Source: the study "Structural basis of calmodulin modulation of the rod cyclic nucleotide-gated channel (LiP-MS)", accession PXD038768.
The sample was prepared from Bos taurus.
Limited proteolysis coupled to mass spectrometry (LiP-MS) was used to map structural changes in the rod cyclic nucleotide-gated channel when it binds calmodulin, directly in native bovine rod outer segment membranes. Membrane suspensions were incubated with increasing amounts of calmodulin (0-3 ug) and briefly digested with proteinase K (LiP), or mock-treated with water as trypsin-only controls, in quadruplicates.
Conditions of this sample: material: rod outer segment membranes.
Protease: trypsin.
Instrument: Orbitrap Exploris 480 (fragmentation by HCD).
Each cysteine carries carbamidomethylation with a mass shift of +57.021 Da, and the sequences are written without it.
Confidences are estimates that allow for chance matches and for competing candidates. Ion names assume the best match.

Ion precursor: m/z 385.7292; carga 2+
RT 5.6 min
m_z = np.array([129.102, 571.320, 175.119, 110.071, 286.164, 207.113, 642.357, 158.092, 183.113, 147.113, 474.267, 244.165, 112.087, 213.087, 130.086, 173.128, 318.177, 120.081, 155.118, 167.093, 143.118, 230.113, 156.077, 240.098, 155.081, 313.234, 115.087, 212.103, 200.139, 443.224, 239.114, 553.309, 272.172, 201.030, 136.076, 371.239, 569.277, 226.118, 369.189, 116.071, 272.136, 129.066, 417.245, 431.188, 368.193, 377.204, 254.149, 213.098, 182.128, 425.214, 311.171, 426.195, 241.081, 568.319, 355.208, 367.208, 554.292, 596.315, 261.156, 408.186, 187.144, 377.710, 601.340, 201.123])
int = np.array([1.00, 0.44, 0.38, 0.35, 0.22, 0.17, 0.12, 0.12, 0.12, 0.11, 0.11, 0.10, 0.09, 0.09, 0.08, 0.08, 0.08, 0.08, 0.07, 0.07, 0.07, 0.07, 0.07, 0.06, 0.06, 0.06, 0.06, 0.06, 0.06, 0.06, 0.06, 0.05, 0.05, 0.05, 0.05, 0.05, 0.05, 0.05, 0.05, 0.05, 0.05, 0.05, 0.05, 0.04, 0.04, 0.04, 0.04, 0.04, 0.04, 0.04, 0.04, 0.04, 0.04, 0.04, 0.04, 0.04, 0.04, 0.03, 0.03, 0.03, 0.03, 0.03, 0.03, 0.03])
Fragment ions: {"y1 +K": 147.113, "y2 +N": 261.156, "y3 +G": 318.177, "y4 +V": 417.245, "y5 +G": 474.267, "y6 +P": 571.320, "y6^2": 286.164, "y7 +A": 642.357, "b2 +KA": 200.139, "y1-H2O": 129.102, "y1-NH3": 130.086, "y6-NH3": 554.292, "b2-H2O": 182.128, "b2-NH3": 183.113, "int APG": 226.118, "int PGV": 254.149, "int PGVG": 311.171, "int PGVGN": 425.214}
Possible identities: {"KAPGVGNK": "99%"}
Modified residues: none
Formula: C33H59N11O10
Precursor error: -1.0 ppm
Explained intensity: 45%
Protein: Coxsackievirus and adenovirus receptor homolog (CXADR, Q8WMV3)
Protein positions: 124-131
Protein's organism: Bos taurus
Order not shown by the fragments: none